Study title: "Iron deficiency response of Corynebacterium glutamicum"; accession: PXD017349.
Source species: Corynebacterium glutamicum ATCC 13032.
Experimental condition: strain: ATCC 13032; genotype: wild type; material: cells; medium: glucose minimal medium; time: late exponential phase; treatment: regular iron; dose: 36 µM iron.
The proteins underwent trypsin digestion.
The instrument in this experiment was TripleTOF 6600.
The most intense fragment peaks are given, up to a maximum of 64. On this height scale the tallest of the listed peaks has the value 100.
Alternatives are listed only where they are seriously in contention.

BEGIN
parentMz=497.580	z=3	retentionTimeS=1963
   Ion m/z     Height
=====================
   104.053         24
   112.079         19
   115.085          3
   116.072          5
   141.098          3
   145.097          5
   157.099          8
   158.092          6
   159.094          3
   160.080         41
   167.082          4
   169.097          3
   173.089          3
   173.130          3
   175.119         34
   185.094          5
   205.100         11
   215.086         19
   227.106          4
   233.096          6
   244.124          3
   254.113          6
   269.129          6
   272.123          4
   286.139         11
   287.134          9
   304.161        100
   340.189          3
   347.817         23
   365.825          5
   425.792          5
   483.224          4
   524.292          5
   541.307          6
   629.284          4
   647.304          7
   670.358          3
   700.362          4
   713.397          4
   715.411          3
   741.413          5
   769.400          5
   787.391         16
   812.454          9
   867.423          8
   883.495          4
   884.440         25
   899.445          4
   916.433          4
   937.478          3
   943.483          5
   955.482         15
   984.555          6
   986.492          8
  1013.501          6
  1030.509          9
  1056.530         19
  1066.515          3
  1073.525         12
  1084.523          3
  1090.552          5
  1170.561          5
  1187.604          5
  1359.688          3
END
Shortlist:
#1 MTAPSSLREVDER	high, 99%
Modifications: none
Cleavages seen: 7 of 12
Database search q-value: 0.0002
Protein match: ATPases with chaperone activity, ATP-binding subunit (Cgl2678, Q8NMA0)
Residues: 434-446
Order taken from the database: S5-R8, E9-D11
Annotated peaks:
304.16  y2
175.12  y1
104.05  immonium M
215.09  b2-18
1073.53  y9-17
205.10  a2
287.13  y2-17
157.10  internal PS-28
986.49  y8-17
647.30  y5
254.11  internal PSS-18
158.09  y1-17
541.31  internal PSSLR
233.10  b2
1187.60  y10
1090.55  y9
185.09  internal PS
167.08  internal PS-18
272.12  internal PSS
629.28  y5-18
1359.69  y12
169.10  internal AP